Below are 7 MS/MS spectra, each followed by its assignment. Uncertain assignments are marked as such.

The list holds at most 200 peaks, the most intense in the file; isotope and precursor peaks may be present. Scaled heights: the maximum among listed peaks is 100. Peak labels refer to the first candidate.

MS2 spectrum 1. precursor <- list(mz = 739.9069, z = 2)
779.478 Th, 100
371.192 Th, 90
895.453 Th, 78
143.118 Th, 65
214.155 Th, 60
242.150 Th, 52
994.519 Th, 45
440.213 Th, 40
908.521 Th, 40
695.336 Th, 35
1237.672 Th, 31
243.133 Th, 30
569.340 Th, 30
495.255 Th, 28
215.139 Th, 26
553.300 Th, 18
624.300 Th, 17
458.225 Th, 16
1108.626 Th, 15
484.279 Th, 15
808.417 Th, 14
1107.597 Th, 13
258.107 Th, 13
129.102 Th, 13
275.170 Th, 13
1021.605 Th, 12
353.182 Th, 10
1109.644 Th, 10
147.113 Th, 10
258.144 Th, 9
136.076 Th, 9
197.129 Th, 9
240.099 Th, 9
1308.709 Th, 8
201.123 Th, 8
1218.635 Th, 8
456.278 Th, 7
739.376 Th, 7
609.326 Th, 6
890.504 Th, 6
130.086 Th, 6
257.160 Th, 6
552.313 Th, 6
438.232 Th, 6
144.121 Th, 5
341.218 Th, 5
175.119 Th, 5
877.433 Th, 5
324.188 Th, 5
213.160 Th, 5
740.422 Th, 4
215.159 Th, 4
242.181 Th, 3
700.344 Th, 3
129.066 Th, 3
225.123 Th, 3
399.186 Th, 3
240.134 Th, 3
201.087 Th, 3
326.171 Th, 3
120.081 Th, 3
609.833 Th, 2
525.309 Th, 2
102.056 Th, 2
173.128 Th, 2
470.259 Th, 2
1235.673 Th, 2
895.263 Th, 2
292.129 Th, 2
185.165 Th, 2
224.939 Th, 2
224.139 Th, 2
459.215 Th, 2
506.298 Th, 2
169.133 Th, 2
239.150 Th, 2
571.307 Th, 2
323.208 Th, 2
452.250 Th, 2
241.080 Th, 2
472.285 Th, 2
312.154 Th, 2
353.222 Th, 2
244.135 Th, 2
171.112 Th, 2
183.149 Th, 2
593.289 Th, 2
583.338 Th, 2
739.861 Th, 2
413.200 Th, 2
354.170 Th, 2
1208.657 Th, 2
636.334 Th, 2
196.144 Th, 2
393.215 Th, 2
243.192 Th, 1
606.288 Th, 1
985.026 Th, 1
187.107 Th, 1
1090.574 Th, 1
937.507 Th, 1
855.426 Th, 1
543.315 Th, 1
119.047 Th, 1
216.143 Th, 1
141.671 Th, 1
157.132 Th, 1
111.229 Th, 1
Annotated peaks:
147.113  y1
275.170  y2
438.232  y3
495.255  y4
624.300  y5
695.336  y6
808.417  y7
895.453  y8
994.519  y9
1107.597  y10
1235.673  y11
243.133  b2
371.192  b3
484.279  b4
583.338  b5
129.102  y1-H2O
130.086  y1-NH3
257.160  y2-H2O
258.144  y2-NH3
606.288  y5-H2O
877.433  y8-H2O
1090.574  y10-NH3
1218.635  y11-NH3
609.326  y11-H2O²⁺
225.123  b2-H2O
353.182  b3-H2O
354.170  b3-NH3
215.139  a2
456.278  a4
173.128  SL-CO internal
185.165  LV-CO internal
187.107  VS internal
201.087  AE internal
201.123  SL internal
213.160  LV internal
214.155  QL-CO internal
240.099  EQ-H2O internal
242.150  QL internal
258.107  EQ internal
292.129  YQ internal
341.218  QLV internal
470.259  EQLV internal
102.056  E immonium
136.076  Y immonium
215.159  QL-CO internal isotope
216.143  a2 isotope
244.135  b2 isotope
609.833  y11-H2O²⁺ isotope
Suggested sequence: LEQLVSLAEGYQK via the M+1 peak
Probability: 90%
Other contenders: none found
Explained intensity: 57% | Order taken from the database: L1-E2

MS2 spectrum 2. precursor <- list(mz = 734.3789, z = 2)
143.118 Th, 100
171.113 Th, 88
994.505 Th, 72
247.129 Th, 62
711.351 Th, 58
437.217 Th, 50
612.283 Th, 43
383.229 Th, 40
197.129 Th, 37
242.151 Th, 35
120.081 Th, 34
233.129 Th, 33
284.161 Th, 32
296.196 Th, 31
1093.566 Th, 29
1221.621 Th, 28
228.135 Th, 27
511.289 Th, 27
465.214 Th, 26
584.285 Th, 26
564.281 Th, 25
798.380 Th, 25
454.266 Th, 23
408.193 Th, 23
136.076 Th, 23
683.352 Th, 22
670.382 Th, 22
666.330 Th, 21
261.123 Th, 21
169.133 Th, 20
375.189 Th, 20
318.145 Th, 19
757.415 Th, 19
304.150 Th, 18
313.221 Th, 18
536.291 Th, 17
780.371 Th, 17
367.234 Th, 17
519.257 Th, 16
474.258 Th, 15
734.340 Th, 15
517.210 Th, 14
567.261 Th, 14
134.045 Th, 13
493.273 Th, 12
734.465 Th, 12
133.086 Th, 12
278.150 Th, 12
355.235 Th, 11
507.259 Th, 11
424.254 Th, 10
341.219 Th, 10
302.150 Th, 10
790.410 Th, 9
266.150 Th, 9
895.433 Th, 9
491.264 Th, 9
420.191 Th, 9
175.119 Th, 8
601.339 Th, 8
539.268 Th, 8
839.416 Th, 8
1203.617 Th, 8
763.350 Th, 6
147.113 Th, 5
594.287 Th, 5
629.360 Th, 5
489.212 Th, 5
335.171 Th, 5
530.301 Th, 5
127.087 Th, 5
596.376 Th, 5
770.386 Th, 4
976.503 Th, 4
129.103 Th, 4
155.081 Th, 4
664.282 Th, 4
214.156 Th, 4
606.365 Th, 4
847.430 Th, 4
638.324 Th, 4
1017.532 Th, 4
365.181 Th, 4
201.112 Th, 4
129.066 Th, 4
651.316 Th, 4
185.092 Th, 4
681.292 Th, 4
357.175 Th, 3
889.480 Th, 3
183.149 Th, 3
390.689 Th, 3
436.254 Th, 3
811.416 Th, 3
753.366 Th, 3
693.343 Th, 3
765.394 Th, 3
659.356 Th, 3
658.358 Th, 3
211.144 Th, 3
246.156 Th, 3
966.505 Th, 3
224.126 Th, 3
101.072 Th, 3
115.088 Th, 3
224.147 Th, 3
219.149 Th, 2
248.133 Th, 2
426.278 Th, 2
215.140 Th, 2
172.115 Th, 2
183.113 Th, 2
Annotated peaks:
134.045  y1
247.129  y2
304.150  y3
375.189  y4
474.258  y5
670.382  y7
757.415  y8
302.150  b3
465.214  b4
612.283  b5
711.351  b6
798.380  b7
895.433  b8
994.505  b9
1093.566  b10
1221.621  b12
357.175  y4-H2O
693.343  b6-H2O
780.371  b7-H2O
976.503  b9-H2O
1203.617  b12-H2O
437.217  a4
584.285  a5
683.352  a6
770.386  a7
966.505  a9
228.135  VAG internal
242.151  AGL internal
266.150  VSP-H2O internal
284.161  VSP internal
296.196  PVV internal
318.145  GPY internal
341.219  VAGL internal
367.234  PVVA internal
383.229  VSPV internal
408.193  PYF internal
424.254  PVVAG internal
507.259  PYFV internal
120.081  F immonium
136.076  Y immonium
248.133  y2 isotope
Suggested sequence: FGPYFVSPVVAGLD
Probability: 99%
Other contenders: none found
Explained intensity: 55% | Order taken from the database: F1-P3

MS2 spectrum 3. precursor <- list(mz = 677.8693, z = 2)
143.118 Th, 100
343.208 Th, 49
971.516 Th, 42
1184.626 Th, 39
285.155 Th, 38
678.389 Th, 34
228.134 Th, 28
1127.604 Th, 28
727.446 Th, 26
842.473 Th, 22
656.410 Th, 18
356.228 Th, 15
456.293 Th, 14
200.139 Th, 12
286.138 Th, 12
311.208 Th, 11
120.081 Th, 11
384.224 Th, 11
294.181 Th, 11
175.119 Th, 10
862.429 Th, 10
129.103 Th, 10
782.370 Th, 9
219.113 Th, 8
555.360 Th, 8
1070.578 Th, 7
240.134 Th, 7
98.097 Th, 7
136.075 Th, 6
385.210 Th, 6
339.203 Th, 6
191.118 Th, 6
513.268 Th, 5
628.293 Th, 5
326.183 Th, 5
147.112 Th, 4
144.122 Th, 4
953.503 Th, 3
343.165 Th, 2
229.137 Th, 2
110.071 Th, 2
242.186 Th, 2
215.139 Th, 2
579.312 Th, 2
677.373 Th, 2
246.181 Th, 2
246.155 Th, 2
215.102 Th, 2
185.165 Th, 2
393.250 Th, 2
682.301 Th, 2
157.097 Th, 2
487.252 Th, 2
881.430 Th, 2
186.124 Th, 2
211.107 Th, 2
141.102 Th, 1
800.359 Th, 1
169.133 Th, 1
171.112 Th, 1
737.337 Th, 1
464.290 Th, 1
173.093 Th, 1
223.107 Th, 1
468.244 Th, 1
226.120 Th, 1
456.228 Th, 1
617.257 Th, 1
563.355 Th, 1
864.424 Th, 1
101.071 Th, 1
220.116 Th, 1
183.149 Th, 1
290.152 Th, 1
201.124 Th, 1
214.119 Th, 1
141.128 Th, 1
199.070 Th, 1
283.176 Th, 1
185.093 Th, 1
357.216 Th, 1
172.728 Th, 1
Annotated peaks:
175.119  y1
246.155  y2
343.208  y3
456.293  y4
555.360  y5
656.410  y6
727.446  y7
842.473  y8
971.516  y9
1070.578  y10
1127.604  y11
1184.626  y12
171.112  b1
228.134  b2
285.155  b3
384.224  b4
513.268  b5
628.293  b6
326.183  y3-NH3
953.503  y9-H2O
782.370  b8-H2O
881.430  b9-H2O
143.118  a1
200.139  a2
356.228  a4
129.103  GV-CO internal
157.097  GV internal
173.093  AT internal
201.124  TV internal
214.119  GGV internal
286.138  GVE internal
144.122  a1 isotope
229.137  b2 isotope
Suggested sequence: (cam)-LGGVEDATVIPAR
Probability: 85%
Other contenders: none found
Explained intensity: 75% | Order taken from the database: none

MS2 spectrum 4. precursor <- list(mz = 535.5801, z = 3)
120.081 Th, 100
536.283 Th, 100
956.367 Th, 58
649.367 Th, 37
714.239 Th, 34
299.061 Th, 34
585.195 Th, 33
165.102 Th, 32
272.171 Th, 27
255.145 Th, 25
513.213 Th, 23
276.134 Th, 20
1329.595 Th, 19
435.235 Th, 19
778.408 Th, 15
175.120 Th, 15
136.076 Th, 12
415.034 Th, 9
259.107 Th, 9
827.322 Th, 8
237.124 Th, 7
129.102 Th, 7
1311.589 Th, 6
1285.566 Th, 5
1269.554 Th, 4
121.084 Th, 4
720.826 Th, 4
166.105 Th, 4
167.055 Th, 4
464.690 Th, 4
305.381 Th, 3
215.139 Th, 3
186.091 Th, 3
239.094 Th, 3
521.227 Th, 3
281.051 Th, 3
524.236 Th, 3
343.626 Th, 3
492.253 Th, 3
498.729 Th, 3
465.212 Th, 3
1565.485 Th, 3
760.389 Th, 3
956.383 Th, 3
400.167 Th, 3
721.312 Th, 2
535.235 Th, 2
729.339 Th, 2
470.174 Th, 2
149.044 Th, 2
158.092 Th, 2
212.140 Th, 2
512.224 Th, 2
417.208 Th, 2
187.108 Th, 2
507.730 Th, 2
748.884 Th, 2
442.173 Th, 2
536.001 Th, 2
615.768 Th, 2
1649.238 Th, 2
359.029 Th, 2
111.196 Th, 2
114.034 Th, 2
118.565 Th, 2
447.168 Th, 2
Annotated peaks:
175.120  y1
272.171  y2
435.235  y3
649.367  y5
778.408  y6
615.768  y10²⁺
1329.595  y11
276.134  b2
585.195  b5
714.239  b6
827.322  b7
956.367  b8
158.092  y1-NH3
255.145  y2-NH3
760.389  y6-H2O
1311.589  y11-H2O
720.826  y12-NH3²⁺
259.107  b2-NH3
215.139  IT internal
120.081  F immonium
136.076  Y immonium
121.084  F immonium isotope
Suggested sequence: FQVGDEIEITYPR with a calcium ion in place of two protons (+37.947 Da); the site is not settled
Probability: 90%
Other contenders: none found

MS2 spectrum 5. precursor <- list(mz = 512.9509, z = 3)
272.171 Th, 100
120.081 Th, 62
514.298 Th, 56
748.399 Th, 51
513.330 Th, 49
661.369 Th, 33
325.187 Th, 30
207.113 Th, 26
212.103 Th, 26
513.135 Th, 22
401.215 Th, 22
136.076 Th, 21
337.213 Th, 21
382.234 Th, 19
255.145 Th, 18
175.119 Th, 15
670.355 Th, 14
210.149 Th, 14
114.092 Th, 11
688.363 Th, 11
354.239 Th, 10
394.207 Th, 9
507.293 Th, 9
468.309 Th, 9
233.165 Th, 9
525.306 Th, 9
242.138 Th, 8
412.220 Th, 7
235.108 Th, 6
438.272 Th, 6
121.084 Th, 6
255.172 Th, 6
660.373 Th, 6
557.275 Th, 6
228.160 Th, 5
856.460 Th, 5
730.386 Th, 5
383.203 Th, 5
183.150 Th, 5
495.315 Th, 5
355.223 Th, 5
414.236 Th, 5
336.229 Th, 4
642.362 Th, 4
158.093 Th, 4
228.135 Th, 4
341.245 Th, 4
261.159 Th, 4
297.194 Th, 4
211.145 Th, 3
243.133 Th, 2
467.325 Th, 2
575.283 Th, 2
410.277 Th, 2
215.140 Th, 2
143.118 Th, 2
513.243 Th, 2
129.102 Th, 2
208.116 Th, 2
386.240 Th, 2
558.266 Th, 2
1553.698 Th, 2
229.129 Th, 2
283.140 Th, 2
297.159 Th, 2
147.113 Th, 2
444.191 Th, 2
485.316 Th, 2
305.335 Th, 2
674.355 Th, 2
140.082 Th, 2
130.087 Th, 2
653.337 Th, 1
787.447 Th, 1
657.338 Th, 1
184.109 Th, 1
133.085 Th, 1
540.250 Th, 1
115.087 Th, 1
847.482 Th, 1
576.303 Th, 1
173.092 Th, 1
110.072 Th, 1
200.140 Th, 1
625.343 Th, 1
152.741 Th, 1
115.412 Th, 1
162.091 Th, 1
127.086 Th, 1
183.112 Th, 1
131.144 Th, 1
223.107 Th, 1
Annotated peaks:
175.119  y1
272.171  y2
401.215  y3
661.369  y5
748.399  y6
847.482  y7
211.145  b2
325.187  b3
438.272  b4
525.306  b5
688.363  b6
787.447  b7
158.093  y1-NH3
255.145  y2-NH3
383.203  y3-H2O
730.386  y6-H2O
507.293  b5-H2O
670.355  b6-H2O
856.460  b8-H2O
183.150  a2
297.194  a3
410.277  a4
660.373  a6
184.109  PN-CO internal
200.140  NL-CO internal
207.113  SF-CO internal
212.103  PN internal
215.140  IE-CO internal
228.135  NL internal
233.165  FI-CO internal
235.108  SF internal
243.133  IE internal
261.159  FI internal
412.220  PNLS internal
575.283  PNLSY internal
674.355  PNLSYV internal
120.081  F immonium
136.076  Y immonium
121.084  F immonium isotope
208.116  SF-CO internal isotope
Suggested sequence: LPNLSYVSFIEPR via the M+2 peak
Probability: 99%
Other contenders: none found
Explained intensity: 63% | Order taken from the database: L1-P2, F9-I10

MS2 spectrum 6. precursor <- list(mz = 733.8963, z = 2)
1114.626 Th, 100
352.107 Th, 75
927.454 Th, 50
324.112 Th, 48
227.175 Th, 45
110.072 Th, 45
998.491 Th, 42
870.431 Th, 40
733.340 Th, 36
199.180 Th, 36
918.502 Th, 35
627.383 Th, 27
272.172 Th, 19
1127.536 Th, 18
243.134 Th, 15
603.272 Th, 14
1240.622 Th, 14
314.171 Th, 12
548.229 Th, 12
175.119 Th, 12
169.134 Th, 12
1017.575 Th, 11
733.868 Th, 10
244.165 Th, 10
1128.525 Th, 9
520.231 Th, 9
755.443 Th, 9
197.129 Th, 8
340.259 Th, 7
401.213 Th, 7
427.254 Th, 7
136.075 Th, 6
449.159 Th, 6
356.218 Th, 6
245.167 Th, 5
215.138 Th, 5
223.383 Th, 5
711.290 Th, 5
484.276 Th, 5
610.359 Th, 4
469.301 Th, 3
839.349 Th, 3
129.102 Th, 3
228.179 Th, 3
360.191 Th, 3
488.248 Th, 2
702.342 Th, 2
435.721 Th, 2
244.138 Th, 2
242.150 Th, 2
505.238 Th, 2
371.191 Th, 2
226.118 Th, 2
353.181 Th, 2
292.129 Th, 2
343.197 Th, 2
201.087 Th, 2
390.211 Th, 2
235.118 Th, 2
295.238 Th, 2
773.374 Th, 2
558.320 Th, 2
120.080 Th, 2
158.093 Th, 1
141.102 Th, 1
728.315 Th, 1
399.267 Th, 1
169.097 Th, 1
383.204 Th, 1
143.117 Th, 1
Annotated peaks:
175.119  y1
272.172  y2
401.213  y3
603.272  y5
702.342  y6
773.374  y7
870.431  y8
435.721  y8²⁺
927.454  y9
998.491  y10
1127.536  y11
1240.622  y12
227.175  b2
340.259  b3
469.301  b4
158.093  y1-NH3
383.204  y3-H2O
199.180  a2
226.118  AGP internal
314.171  IEA internal
356.218  LIE internal
371.191  IEAG internal
427.254  LIEA internal
228.179  b2 isotope
Suggested sequence: LLIEAGPAVSDEPR
Probability: 99%
Other contenders: none found
Explained intensity: 39% | Order taken from the database: S10-D11

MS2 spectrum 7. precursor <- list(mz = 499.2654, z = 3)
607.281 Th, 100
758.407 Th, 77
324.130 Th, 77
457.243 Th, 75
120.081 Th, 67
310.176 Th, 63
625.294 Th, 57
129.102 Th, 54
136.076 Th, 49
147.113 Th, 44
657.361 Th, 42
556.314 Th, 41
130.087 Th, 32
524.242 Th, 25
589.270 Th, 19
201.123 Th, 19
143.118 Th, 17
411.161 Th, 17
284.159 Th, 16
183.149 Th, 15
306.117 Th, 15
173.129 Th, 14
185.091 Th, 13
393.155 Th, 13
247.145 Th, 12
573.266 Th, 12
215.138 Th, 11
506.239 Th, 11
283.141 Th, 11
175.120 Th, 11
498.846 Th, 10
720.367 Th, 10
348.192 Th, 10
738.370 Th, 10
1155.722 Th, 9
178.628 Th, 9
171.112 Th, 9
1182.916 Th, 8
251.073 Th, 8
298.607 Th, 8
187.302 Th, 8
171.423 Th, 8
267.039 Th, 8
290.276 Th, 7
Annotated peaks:
147.113  y1
310.176  y2
457.243  y3
556.314  y4
657.361  y5
758.407  y6
324.130  b2
411.161  b3
524.242  b4
625.294  b5
738.370  b6
129.102  y1-H2O
130.087  y1-NH3
306.117  b2-H2O
393.155  b3-H2O
506.239  b4-H2O
607.281  b5-H2O
720.367  b6-H2O
173.129  SL-CO internal
201.123  SL internal
215.138  LT internal
247.145  VF internal
348.192  TVF internal
120.081  F immonium
136.076  Y immonium
Suggested sequence: (cam)-EHSLTITTVFYK
Probability: 60%
Other contenders: EH(cam)SLTITTVFYK [10%]

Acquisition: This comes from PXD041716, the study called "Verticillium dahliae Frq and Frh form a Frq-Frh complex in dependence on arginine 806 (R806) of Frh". This sample is of Verticillium dahliae JR2 origin. Protease for the digest: trypsin. Mass spectrometer: Q Exactive HF. Note that fragments of known charge are reported as if singly charged.